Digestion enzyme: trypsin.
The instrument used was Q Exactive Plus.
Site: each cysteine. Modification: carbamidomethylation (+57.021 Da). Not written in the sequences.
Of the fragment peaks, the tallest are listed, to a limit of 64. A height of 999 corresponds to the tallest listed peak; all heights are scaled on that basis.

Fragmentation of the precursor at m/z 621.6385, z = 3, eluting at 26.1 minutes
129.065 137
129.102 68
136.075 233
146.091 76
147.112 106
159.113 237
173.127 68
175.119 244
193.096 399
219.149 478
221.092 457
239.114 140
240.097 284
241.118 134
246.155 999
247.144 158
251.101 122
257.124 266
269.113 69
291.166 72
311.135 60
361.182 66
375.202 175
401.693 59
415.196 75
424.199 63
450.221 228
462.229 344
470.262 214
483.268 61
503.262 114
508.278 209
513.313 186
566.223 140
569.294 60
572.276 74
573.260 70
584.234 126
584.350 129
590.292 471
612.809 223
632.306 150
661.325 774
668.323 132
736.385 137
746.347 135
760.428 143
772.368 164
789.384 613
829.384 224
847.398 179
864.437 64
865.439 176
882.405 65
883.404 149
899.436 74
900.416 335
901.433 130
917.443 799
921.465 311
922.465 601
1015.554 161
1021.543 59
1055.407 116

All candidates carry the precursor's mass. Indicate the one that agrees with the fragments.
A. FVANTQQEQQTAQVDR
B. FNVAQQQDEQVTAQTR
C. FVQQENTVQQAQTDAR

Option C: FVQQENTVQQAQTDAR.

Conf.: 99%
Explained peaks: [(246.16, "y2"), (917.44, "y8"), (661.33, "y6"), (789.38, "y7"), (219.15, "a2"), (590.29, "y5"), (462.23, "y4"), (900.42, "y8-NH3"), (257.12, "QQ internal"), (175.12, "y1"), (450.22, "y8-H2O^2"), (829.38, "b7-H2O"), (847.40, "b7"), (375.20, "b3"), (247.14, "b2"), (632.31, "b5"), (746.35, "b6"), (503.26, "b4"), (899.44, "y8-H2O"), (572.28, "y5-H2O"), (573.26, "y5-NH3"), (361.18, "y3")]